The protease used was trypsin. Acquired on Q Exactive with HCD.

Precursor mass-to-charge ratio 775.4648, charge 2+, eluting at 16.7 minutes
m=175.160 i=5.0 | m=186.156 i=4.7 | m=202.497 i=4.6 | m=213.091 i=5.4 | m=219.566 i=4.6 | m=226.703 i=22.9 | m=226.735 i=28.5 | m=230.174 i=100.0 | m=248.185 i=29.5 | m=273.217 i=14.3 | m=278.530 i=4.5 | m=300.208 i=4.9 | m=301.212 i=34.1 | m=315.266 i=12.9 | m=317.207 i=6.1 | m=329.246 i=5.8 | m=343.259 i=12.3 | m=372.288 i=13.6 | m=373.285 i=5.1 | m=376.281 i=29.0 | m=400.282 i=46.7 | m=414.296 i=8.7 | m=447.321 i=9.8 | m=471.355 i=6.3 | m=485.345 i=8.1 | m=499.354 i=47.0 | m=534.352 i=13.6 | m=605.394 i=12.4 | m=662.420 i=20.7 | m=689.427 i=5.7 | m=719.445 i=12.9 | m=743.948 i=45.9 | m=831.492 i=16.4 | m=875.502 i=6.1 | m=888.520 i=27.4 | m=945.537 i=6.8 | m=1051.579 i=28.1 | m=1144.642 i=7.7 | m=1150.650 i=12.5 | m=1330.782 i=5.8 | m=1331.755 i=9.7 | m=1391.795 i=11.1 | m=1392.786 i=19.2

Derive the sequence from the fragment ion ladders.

Precursor: m/z 775.4648; charge: 2+; neutral mass: 1548.915 Da.

y ions, from the C-terminus, starting at water plus a proton (19.018):
y1 376.281: +357.263 = K(+229.16)
y2 447.321: +71.040 = A
y3 534.352: +87.031 = S
y4 605.394: +71.042 = A
y6 831.492: +226.098 = a gap consistent with E + P
y7 888.520: +57.028 = G
y8 1051.579: +163.059 = Y
y9 1150.650: +99.071 = V
The whole peptide (MH+) lies 399.27 above the last y ion, matching a gap consistent with A + V, or G + L/I, after taking off the terminal +229.16

b series, read from the N-terminus, beginning at a proton (1.007):
b1 301.212: +300.205 = A with the terminal +229.16
b2 400.282: +99.070 = V
b3 499.354: +99.072 = V
b4 662.420: +163.066 = Y
b5 719.445: +57.025 = G
b7 945.537: +226.092 = a gap consistent with E + P

Together the steps give (+229.16)-AVVYG(226.092 Da)ASAK(+229.16), with each open stretch written as its mass.

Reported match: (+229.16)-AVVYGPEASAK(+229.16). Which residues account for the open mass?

- PE: calculated 226.095, observed 226.092
Its calculated mass is 1548.892 Da, and the precursor gives 1548.915.

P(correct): 99%
Peak identities:
y1 +K(+229.16): 376.281
y2 +A: 447.321
y3 +S: 534.352
y4 +A: 605.394
y6 +PE: 831.492
y7 +G: 888.520
y8 +Y: 1051.579
y9 +V: 1150.650
b1 +(+229.16)-A: 301.212
b2 +V: 400.282
b3 +V: 499.354
b4 +Y: 662.420
b5 +G: 719.445
b7 +PE: 945.537
a1: 273.217
a2: 372.288
a3: 471.355
cleaved tag: 230.174
a2 13C: 373.285